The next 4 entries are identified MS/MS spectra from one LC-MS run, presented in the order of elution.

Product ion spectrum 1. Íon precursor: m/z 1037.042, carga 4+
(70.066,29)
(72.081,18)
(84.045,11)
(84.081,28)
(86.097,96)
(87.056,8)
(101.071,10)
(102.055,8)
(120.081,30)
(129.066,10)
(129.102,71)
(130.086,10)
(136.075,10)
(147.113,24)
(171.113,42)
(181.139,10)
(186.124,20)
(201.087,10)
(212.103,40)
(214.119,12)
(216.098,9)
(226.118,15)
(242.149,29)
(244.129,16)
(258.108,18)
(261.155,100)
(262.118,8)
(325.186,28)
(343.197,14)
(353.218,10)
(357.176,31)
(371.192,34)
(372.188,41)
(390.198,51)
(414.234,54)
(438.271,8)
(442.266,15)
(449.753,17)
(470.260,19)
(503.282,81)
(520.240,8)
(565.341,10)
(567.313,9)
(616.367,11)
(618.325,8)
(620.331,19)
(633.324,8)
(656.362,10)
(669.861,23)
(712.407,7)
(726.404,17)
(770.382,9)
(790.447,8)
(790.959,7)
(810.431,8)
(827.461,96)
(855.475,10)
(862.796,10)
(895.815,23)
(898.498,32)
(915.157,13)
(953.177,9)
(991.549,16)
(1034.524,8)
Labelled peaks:
m/z 147.113: y1
m/z 261.155: y2
m/z 390.198: y3
m/z 503.282: y4
m/z 616.367: y5
m/z 827.461: y7
m/z 414.234: y7++
m/z 898.498: y8
m/z 449.753: y8++
m/z 171.113: b2
m/z 242.149: b3
m/z 371.192: b4
m/z 470.260: b5
m/z 633.324: b6
m/z 770.382: b7
m/z 620.331: b11++
m/z 669.861: b12++
m/z 726.404: b13++
m/z 790.447: b14++
m/z 862.796: b23+++
m/z 895.815: b24+++
m/z 129.102: y1-H2O
m/z 130.086: y1-NH3
m/z 244.129: y2-NH3
m/z 372.188: y3-H2O
m/z 810.431: y7-NH3
m/z 991.549: b17-H2O++
m/z 343.197: a4
m/z 442.266: a5
m/z 101.071: GA-CO internal
m/z 129.066: GA internal
m/z 186.124: GK internal
m/z 201.087: AE internal
m/z 212.103: PN internal
m/z 214.119: NV internal
m/z 216.098: TN internal
m/z 258.108: GAE internal
m/z 262.118: GGF internal
m/z 325.186: PNI internal
m/z 357.176: LEN internal
m/z 438.271: PNIL internal
m/z 567.313: PNILE internal
m/z 70.066: immonium P
m/z 72.081: immonium V
m/z 84.045: immonium E-H2O
m/z 84.081: immonium K-NH3
m/z 86.097: immonium L/I
m/z 87.056: immonium N
m/z 102.055: immonium E
m/z 120.081: immonium F
m/z 136.075: immonium Y
Best hit: IGAEVYHNLKNVIKEKYGKDATNVGDEGGFAPNILENK
Probability correct: 99%

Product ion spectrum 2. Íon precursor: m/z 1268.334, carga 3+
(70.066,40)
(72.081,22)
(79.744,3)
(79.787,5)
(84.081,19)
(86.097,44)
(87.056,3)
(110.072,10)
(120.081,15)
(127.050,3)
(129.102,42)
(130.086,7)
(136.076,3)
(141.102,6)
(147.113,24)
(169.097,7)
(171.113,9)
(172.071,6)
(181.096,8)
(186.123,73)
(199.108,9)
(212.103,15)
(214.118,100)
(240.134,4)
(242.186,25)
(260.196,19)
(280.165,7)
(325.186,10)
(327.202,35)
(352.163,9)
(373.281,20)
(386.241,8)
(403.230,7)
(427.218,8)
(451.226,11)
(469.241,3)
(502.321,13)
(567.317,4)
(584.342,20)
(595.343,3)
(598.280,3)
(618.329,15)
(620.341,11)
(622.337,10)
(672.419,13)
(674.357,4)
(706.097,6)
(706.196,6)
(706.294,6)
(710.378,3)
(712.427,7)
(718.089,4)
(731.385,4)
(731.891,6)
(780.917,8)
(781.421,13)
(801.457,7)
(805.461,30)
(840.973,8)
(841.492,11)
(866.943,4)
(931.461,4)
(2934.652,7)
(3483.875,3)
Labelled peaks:
m/z 147.113: y1
m/z 260.196: y2
m/z 373.281: y3
m/z 502.321: y4
m/z 672.419: y6
m/z 801.457: y7
m/z 805.461: y14++
m/z 840.973: y15++
m/z 214.118: b2
m/z 327.202: b3
m/z 584.342: b5
m/z 712.427: b6
m/z 674.357: b12++
m/z 731.385: b13++
m/z 780.917: b14++
m/z 866.943: b16++
m/z 931.461: b17++
m/z 129.102: y1-H2O
m/z 130.086: y1-NH3
m/z 242.186: y2-H2O
m/z 567.317: b5-NH3
m/z 87.056: a1
m/z 186.123: a2
m/z 141.102: AP-CO internal
m/z 169.097: AP internal
m/z 171.113: GL internal
m/z 212.103: PN internal
m/z 325.186: PNI internal
m/z 386.241: KEK internal
m/z 70.066: immonium P
m/z 72.081: immonium V
m/z 84.081: immonium K-NH3
m/z 86.097: immonium L/I
m/z 120.081: immonium F
m/z 136.076: immonium Y
m/z 731.891: b13++ isotope
m/z 781.421: b14++ isotope
Best hit: NVIKEKYGKDATNVGDEGGFAPNILENKEGLELLK
Probability correct: 99%

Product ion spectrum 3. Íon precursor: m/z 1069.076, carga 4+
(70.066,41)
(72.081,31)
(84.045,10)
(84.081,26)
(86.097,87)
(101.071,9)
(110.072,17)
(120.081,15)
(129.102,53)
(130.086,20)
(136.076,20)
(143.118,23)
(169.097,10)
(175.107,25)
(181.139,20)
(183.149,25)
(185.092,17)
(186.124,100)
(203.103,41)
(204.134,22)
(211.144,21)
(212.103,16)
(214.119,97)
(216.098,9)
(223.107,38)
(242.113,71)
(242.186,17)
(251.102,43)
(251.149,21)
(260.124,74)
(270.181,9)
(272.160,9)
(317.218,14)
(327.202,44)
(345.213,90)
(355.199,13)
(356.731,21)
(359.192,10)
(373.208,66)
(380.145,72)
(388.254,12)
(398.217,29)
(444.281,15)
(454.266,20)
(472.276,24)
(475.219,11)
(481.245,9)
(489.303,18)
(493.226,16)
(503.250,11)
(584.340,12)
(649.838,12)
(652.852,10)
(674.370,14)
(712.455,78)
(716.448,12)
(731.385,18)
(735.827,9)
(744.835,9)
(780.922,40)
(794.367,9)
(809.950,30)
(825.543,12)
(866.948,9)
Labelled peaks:
m/z 204.134: y2
m/z 317.218: y3
m/z 388.254: y4
m/z 489.303: y5
m/z 214.119: b2
m/z 327.202: b3
m/z 584.340: b5
m/z 674.370: b12++
m/z 731.385: b13++
m/z 780.922: b14++
m/z 866.948: b16++
m/z 129.102: y1-H2O
m/z 130.086: y1-NH3
m/z 472.276: y5-NH3
m/z 186.124: a2
m/z 70.066: immonium P
m/z 72.081: immonium V
m/z 84.045: immonium E-H2O
m/z 84.081: immonium K-NH3
m/z 86.097: immonium L/I
m/z 120.081: immonium F
m/z 136.076: immonium Y
Best hit: NVIKEKYGKDATNVGDEGGFAPNILENKEGLELLKTAIGK
Probability correct: 90%

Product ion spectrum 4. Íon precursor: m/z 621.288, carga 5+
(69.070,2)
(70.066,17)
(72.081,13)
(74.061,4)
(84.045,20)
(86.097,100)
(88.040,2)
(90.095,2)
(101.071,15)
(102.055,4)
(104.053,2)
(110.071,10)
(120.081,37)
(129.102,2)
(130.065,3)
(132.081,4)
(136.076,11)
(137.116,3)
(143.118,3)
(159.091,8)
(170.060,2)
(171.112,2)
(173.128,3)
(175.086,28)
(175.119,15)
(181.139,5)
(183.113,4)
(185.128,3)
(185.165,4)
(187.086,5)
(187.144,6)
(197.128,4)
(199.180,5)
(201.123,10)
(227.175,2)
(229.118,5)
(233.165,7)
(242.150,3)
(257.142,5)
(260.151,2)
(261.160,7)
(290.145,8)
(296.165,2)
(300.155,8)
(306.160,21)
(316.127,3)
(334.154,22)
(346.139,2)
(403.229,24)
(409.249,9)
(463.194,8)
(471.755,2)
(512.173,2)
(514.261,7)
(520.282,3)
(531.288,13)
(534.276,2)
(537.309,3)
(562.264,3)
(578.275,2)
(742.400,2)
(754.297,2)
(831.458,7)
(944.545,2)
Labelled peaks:
m/z 175.119: y1
m/z 290.145: y2
m/z 403.229: y3
m/z 531.288: y4
m/z 578.275: y10++
m/z 334.154: b2
m/z 463.194: b3
m/z 562.264: b4
m/z 514.261: y4-NH3
m/z 257.142: y4-H2O++
m/z 306.160: a2
m/z 143.118: GI-CO internal
m/z 171.112: GI internal
m/z 173.128: IS-CO internal
m/z 183.113: IS-H2O internal
m/z 201.123: IS internal
m/z 229.118: EV internal
m/z 242.150: LQ internal
m/z 316.127: WE internal
m/z 70.066: immonium P
m/z 72.081: immonium V
m/z 74.061: immonium T
m/z 84.045: immonium E-H2O
m/z 86.097: immonium L/I
m/z 88.040: immonium D
m/z 101.071: immonium Q
m/z 102.055: immonium E
m/z 110.071: immonium H
m/z 120.081: immonium F
m/z 136.076: immonium Y
m/z 159.091: immonium W
Best hit: FWEVISDEHGIDPTGTYHGDSDLQLDR
Probability correct: 90%

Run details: Material from Homo sapiens was analysed. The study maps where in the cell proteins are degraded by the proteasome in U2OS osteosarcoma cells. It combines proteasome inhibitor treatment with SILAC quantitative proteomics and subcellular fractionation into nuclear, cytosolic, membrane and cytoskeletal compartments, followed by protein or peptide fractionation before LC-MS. Sample details: strain: U2OS; material: cells; extract: cytosolic fraction; method: SILAC labelling, Q Exactive. The proteins underwent trypsin digestion. Fragmentation by HCD.